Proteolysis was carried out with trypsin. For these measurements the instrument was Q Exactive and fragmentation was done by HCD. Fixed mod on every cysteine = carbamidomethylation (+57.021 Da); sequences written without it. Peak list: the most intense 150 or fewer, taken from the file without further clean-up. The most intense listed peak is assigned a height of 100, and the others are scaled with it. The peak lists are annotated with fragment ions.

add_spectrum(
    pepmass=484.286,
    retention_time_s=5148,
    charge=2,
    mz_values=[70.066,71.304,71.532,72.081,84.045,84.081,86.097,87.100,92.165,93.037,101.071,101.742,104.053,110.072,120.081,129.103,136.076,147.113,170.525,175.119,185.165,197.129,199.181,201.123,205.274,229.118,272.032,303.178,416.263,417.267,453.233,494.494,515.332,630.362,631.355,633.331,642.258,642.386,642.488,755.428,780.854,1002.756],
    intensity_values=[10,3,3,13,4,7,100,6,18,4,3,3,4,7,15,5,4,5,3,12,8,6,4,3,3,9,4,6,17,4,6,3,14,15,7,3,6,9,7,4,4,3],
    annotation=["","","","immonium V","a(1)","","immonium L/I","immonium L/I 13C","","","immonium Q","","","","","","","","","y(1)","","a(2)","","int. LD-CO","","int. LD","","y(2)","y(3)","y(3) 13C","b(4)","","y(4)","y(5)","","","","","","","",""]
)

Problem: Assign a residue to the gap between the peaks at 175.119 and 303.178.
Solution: Gap of 128.059 observed, consistent with residue mass 128.059 for glutamine (Q).

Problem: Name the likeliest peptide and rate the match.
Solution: [Gln->pyro-Glu]-QLLDVLQR
Confidence: 99%

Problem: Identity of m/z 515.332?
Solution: The identity of the m/z 515.332 peak is y(4): the last 4 residues (VLQR), charge 1+.

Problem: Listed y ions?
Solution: y1, y2, y3, y4 and y5.

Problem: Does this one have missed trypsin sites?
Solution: Zero missed sites.

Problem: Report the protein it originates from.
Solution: Diacylglycerol lipase-alpha (Dagla, Q6WQJ1), residues 540 to 547.